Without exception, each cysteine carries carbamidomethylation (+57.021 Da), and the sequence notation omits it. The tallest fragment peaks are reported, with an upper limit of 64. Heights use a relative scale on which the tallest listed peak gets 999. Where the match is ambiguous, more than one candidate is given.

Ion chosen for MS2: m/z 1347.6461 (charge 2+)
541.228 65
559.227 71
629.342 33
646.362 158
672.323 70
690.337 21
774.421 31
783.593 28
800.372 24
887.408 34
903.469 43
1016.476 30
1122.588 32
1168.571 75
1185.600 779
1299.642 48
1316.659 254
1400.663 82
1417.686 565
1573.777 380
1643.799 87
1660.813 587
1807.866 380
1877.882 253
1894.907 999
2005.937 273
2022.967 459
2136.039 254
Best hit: SAAEEALQSFSGVTMPNAEQPFRLN
Estimated confidence: firm, 99%
Runners-up: none found
Modifications: none
Matched intensity: 98%
Precursor neutral mass: 2693.278 Da
Residues whose order the peaks leave open: S1-E4, E5-A6, G12-V13, P16-A18, P21-N25
Interpreted peaks: 646.36 (y5); 774.42 (y6); 903.47 (y7); 1185.60 (y10); 1316.66 (y11); 1417.69 (y12); 1573.78 (y14); 1660.81 (y15); 1807.87 (y16); 1894.91 (y17); 2022.97 (y18); 2136.04 (y19); 1168.57 (y21++); 559.23 (b6); 672.32 (b7); 800.37 (b8); 887.41 (b9); 629.34 (y5-NH3); 1400.66 (y12-NH3); 1643.80 (y15-NH3); 1877.88 (y17-NH3); 2005.94 (y18-NH3); 541.23 (b6-H2O); 1016.48 (b10-H2O)

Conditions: The origin of the sample is Arabidopsis thaliana. Sample details: material: rosette leaf, StrepTactin affinity eluate. The digestion used trypsin. Mass spectrometer: Q Exactive.